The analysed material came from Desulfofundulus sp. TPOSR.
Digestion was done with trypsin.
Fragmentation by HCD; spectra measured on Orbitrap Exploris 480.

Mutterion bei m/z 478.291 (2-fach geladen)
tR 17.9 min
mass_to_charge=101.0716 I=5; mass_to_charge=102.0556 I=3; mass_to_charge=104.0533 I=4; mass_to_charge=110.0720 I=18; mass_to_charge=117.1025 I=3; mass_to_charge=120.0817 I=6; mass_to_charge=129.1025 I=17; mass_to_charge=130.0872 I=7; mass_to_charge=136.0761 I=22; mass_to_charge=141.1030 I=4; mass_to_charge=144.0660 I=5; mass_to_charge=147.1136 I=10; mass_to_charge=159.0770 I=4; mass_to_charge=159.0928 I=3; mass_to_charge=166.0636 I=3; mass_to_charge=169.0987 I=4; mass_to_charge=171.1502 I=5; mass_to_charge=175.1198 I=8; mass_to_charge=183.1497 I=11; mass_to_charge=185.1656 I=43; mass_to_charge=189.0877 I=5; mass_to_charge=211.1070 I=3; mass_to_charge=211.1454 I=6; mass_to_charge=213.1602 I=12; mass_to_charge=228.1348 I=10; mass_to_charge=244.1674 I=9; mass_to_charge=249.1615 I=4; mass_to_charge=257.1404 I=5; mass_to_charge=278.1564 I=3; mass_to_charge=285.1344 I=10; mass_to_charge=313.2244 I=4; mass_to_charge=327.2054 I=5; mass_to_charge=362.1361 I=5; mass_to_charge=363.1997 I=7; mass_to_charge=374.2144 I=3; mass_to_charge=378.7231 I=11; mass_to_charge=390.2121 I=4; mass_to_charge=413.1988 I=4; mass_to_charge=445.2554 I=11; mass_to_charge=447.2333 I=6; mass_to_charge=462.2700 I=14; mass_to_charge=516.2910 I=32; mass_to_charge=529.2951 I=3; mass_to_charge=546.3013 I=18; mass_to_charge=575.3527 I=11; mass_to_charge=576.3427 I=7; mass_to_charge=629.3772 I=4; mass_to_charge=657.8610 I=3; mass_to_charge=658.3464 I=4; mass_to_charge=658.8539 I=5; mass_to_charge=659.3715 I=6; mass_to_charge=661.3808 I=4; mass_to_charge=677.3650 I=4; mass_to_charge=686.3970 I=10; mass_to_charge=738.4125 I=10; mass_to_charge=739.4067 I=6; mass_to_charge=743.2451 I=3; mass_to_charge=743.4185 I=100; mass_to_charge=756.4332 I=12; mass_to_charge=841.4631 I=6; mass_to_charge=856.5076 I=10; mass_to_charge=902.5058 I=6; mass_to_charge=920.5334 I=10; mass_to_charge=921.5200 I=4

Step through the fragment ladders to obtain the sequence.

The uncharged mass of the precursor at m/z 478.291 (2+) is 954.567 Da.

The y series is read from the C-terminus and starts from water plus a proton (19.018):
y1 175.1198: +156.1020 = R
y 374.2144: +199.0946 = maybe A + Q; order not shown
y 445.2554: +71.0410 = A
y 516.2910: +71.0356 = A
y 629.3772: +113.0862 = L/I
y 686.3970: +57.0198 = G
y 743.4185: +57.0215 = G
y 856.5076: +113.0891 = L/I
Delta mass, final y ion to intact peptide (MH+): 99.07 = V

b series | from N-terminus | start H+ (1.007):
b2 213.1602: +212.1529 = maybe L/I + V; order not shown
b 327.2054: +114.0452 = maybe N, or G + G

That gives VLGGLAA{199.0946}R; these steps do not settle the rest. Each L may be isoleucine.

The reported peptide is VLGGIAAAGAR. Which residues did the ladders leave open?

AGA accounts for the 199.0946 gap (calc. 199.096).
The whole peptide comes to 954.561 Da, against 954.567 measured.

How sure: 0.99
Matched peaks: y1 = 175.1198; y4 = 374.2144; y5 = 445.2554; y6 = 516.2910; y7 = 629.3772; y8 = 686.3970; y9 = 743.4185; y10 = 856.5076; b2 = 213.1602; b4 = 327.2054; a2 = 185.1656; int. LGG = 228.1348